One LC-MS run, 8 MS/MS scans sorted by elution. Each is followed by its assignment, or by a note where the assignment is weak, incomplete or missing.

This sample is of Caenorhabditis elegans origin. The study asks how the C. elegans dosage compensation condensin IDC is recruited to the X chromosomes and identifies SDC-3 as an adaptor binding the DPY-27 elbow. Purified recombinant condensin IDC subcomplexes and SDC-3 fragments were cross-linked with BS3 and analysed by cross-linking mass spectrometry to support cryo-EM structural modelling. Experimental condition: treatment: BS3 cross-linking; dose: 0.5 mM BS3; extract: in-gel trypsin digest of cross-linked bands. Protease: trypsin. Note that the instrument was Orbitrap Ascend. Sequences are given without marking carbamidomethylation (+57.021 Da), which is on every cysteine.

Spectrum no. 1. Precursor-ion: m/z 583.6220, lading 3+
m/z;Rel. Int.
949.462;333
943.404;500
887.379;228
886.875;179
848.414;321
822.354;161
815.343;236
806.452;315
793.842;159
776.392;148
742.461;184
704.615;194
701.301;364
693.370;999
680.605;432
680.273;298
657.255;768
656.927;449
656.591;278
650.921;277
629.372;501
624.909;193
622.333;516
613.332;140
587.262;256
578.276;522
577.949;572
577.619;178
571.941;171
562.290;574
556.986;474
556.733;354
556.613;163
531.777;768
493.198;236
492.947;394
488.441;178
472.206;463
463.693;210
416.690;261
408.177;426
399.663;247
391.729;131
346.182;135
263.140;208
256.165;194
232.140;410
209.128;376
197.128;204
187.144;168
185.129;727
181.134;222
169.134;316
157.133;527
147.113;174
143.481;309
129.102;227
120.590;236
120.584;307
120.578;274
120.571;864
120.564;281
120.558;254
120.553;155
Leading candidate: (ac)-CRDLNNQLATAM(ox)RK
Confidence in the match: 0.60
Could also be: something unlisted 0.40
Measured neutral mass: 1747.844 Da
Peak identities: 147.113: y1; 622.333: y5; 693.370: y6; 806.452: y7; 587.262: b4; 701.301: b5; 815.343: b6; 408.177: b6^2; 943.404: b7; 472.206: b7^2; 129.102: y1-H2O; 629.372: y6-CH4SO; 742.461: y7-CH4SO; 399.663: b6-NH3^2; 463.693: b7-NH3^2; 562.290: parent-CH4SO^3; 577.619: parent-H2O^3; 577.949: parent-NH3^3

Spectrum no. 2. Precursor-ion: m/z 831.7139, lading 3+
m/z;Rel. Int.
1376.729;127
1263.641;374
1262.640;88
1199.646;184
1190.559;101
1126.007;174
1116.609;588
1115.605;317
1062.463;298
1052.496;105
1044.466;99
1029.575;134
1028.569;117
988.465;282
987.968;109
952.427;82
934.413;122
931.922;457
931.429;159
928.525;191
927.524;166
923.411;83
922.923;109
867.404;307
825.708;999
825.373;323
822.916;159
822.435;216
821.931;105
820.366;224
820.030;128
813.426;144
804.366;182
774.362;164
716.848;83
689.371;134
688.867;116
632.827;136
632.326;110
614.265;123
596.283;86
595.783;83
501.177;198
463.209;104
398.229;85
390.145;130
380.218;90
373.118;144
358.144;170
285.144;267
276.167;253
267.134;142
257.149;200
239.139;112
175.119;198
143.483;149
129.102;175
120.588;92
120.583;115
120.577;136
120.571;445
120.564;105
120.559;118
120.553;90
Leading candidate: QNM(ox)QLEWDQ(deam)LKEQENVCQR
Confidence in the match: 0.85
Could also be: something unlisted 0.15
Modified residues: oxidation on M3 and deamidation on Q9
Elemental formula: C102H161N31O38S2
Intensity explained: 37%
Species: Caenorhabditis elegans
Measured neutral mass: 2492.120 Da
Peak identities: 175.119: y1; 463.209: y3; 1062.463: y8; 1190.559: y9; 595.783: y9^2; 716.848: y11^2; 774.362: y12^2; 867.404: y13^2; 931.922: y14^2; 988.465: y15^2; 1052.496: y16^2; 1126.007: y17^2; 390.145: b3; 1044.466: y8-H2O; 922.923: y14-H2O^2; 923.411: y14-NH3^2; 373.118: b3-NH3; 501.177: b4-NH3; 614.265: b5-NH3; 825.708: parent-H2O^3; 596.283: y9^2 13C

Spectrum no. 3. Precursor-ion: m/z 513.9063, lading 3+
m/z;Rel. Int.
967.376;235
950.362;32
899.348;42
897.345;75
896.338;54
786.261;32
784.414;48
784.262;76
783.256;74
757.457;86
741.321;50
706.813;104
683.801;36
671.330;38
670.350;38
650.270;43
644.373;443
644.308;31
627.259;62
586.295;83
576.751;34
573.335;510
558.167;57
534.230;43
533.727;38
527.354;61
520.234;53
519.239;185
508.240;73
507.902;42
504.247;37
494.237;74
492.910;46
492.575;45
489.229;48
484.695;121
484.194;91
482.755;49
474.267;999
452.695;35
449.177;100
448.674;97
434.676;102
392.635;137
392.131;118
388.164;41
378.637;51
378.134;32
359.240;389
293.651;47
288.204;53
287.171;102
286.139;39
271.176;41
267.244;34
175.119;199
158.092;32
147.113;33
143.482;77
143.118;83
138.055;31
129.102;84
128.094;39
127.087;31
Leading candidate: KLM(ox)DPELAVDALR plus an iron(III) ion in place of three protons (+52.911 Da), site not determined
Confidence in the match: 0.90
Species: Caenorhabditis elegans
Measured neutral mass: 1538.697 Da
Peak identities: 175.119: y1; 288.204: y2; 359.240: y3; 474.267: y4; 573.335: y5; 287.171: y5^2; 644.373: y6; 757.457: y7; 504.247: b4; 783.256: b6; 392.131: b6^2; 896.338: b7; 448.674: b7^2; 967.376: b8; 484.194: b8^2; 533.727: b9^2; 158.092: y1-NH3; 271.176: y2-NH3; 492.575: parent-CH4SO^3; 507.902: parent-H2O^3; 286.139: int. AVD; 449.177: b7^2 13C; 492.910: parent-CH4SO^3 13C; 508.240: parent-H2O^3 13C; 534.230: b9^2 13C

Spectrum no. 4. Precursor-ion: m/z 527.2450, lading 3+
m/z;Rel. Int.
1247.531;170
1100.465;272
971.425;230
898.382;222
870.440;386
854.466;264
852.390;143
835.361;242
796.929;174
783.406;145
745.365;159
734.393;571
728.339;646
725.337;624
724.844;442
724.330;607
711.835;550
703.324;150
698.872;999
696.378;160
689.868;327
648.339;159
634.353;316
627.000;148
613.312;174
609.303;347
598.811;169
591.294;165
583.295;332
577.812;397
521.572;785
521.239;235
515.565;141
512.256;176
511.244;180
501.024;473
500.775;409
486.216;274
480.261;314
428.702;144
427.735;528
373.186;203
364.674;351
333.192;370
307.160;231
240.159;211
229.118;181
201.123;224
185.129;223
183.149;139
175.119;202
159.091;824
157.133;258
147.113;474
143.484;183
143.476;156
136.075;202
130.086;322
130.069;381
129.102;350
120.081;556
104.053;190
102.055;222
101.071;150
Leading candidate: (+26)-MGRIEDQDEFWK
Confidence in the match: 0.40
Could also be: something unlisted 0.60
Measured neutral mass: 1578.713 Da
Peak identities: 147.113: y1; 333.192: y2; 480.261: y3; 609.303: y4; 724.330: y5; 852.390: y6; 711.835: y11^2; 613.312: b5; 307.160: b5^2; 728.339: b6; 364.674: b6^2; 428.702: b7^2; 971.425: b8; 486.216: b8^2; 1100.465: b9; 1247.531: b10; 129.102: y1-H2O; 130.086: y1-NH3; 591.294: y4-H2O; 835.361: y6-NH3; 703.324: y11-NH3^2; 130.069: a1; 521.239: parent-H2O^3; 521.572: parent-NH3^3; 101.071: imm Q; 102.055: imm E; 104.053: imm M; 120.081: imm F; 159.091: imm W

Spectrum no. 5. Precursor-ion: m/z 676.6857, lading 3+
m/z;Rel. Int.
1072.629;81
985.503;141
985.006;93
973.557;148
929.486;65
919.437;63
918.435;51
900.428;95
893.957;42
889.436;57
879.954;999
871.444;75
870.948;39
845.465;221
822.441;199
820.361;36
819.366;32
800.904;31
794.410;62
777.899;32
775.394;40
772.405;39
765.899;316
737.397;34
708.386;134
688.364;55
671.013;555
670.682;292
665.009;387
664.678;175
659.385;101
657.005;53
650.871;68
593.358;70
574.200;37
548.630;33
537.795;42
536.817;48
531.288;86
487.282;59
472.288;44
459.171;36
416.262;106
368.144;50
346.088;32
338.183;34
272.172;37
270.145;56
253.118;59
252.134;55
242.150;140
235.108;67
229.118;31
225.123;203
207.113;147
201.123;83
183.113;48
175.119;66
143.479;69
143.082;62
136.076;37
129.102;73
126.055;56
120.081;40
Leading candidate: (ac)-QVDLDDDIVKWKDIQR
Confidence in the match: 0.70
Could also be: something unlisted 0.30
Measured neutral mass: 2027.035 Da
Peak identities: 175.119: y1; 416.262: y3; 531.288: y4; 659.385: y5; 845.465: y6; 973.557: y7; 487.282: y7^2; 1072.629: y8; 536.817: y8^2; 593.358: y9^2; 650.871: y10^2; 708.386: y11^2; 765.899: y12^2; 822.441: y13^2; 548.630: y13^3; 879.954: y14^2; 929.486: y15^2; 270.145: b2; 870.948: y14-H2O^2; 871.444: y14-NH3^2; 252.134: b2-H2O; 253.118: b2-NH3; 368.144: b3-NH3; 143.082: a1; 242.150: a2; 670.682: parent-H2O^3; 671.013: parent-NH3^3; 201.123: int. DL-CO; 229.118: int. DL; 346.088: int. DDD; 459.171: int. DLDD

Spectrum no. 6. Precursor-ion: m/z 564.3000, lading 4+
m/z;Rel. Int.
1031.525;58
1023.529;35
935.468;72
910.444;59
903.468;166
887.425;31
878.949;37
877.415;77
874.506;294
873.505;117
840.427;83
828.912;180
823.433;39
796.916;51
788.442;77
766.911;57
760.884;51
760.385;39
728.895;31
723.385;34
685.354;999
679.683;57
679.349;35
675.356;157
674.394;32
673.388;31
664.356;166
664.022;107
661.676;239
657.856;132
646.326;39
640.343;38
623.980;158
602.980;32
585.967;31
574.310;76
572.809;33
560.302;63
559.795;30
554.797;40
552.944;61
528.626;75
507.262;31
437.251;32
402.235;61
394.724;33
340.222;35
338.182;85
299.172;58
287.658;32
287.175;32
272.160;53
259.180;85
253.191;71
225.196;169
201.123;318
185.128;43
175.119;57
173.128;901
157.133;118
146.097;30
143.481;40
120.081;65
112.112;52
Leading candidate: SLAINVHDLM(ox)LQDITHVYR
Confidence in the match: 0.90
Modified residues: oxidation on M10
Elemental formula: C99H160N28O30S
Intensity explained: 65%
Species: Caenorhabditis elegans
Measured neutral mass: 2253.171 Da
Peak identities: 175.119: y1; 338.182: y2; 437.251: y3; 574.310: y4; 287.658: y4^2; 675.356: y5; 788.442: y6; 394.724: y6^2; 903.468: y7; 1031.525: y8; 572.809: y9^2; 646.326: y10^2; 760.385: y12^2; 507.262: y12^3; 828.912: y13^2; 552.944: y13^3; 585.967: y14^3; 935.468: y15^2; 623.980: y15^3; 661.676: y16^3; 685.354: y17^3; 201.123: b2; 272.160: b3; 796.916: y13-CH4SO^2; 173.128: a2; 559.795: parent-H2O^4; 157.133: int. LA-CO; 185.128: int. LA; 299.172: int. AIN; 760.884: y12^2 13C

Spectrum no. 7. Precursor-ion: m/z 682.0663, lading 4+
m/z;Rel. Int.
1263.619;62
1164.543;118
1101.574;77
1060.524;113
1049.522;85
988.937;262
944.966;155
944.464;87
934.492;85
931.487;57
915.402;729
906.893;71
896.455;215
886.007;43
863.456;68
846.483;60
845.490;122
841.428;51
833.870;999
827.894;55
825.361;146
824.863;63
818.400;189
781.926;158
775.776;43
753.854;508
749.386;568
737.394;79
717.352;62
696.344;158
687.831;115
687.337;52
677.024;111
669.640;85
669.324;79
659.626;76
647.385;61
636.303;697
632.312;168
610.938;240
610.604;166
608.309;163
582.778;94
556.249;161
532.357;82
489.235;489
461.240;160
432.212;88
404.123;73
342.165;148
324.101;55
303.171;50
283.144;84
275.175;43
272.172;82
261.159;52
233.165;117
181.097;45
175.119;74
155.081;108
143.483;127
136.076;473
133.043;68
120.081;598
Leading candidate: (+26)-ISDFFLFYCDQVDDATDDTRKK
Confidence in the match: 0.90
Modified residues: an acetaldehyde adduct on the N-terminus
Intensity explained: 78%
Species: Caenorhabditis elegans
Measured neutral mass: 2724.236 Da
Peak identities: 532.357: y4; 647.385: y5; 863.456: y7; 934.492: y8; 1049.522: y9; 1164.543: y10; 582.778: y10^2; 1263.619: y11; 632.312: y11^2; 696.344: y12^2; 753.854: y13^2; 833.870: y14^2; 556.249: y14^3; 915.402: y15^2; 610.604: y15^3; 988.937: y16^2; 659.626: y16^3; 342.165: b3; 489.235: b4; 636.303: b5; 749.386: b6; 896.455: b7; 687.337: y12-H2O^2; 687.831: y12-NH3^2; 824.863: y14-H2O^2; 825.361: y14-NH3^2; 906.893: y15-NH3^2; 461.240: a4; 608.309: a5; 233.165: int. FL-CO; 261.159: int. FL; 324.101: int. YC; 404.123: int. CDQ; 120.081: imm F; 133.043: imm C(cam); 136.076: imm Y; 610.938: y15^3 13C

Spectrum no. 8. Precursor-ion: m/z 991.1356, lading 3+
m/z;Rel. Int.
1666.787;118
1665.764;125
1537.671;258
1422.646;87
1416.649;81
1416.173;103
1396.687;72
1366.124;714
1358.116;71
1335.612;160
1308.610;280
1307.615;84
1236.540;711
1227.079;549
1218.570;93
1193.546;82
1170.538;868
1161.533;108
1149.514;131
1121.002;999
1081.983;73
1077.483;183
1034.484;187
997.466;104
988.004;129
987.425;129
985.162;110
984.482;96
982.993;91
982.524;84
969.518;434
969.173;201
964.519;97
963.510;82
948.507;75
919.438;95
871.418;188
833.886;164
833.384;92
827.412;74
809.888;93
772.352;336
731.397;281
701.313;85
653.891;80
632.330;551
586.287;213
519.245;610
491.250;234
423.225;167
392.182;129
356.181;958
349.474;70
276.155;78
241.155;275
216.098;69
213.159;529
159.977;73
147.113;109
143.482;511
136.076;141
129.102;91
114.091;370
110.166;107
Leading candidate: (ac)-VVDYLVSCSGALKDSVSDYVADYFEK
Confidence in the match: 0.85
Could also be: something unlisted 0.15
Modified residues: acetylation on the N-terminus
Elemental formula: C133H199N29O46S
Intensity explained: 78%
Species: Caenorhabditis elegans
Measured neutral mass: 2970.385 Da
Peak identities: 147.113: y1; 276.155: y2; 423.225: y3; 586.287: y4; 701.313: y5; 772.352: y6; 871.418: y7; 1034.484: y8; 1149.514: y9; 1236.540: y10; 1335.612: y11; 1422.646: y12; 1537.671: y13; 1665.764: y14; 833.384: y14^2; 997.466: y18^2; 1077.483: y19^2; 1121.002: y20^2; 1170.538: y21^2; 1227.079: y22^2; 1308.610: y23^2; 1366.124: y24^2; 241.155: b2; 356.181: b3; 519.245: b4; 632.330: b5; 731.397: b6; 1193.546: b11; 129.102: y1-H2O; 1161.533: y21-H2O^2; 1218.570: y22-NH3^2; 809.888: b15-H2O^2; 114.091: a1; 213.159: a2; 491.250: a4; 216.098: int. SGA; 392.182: int. DYL; 136.076: imm Y; 833.886: y14^2 13C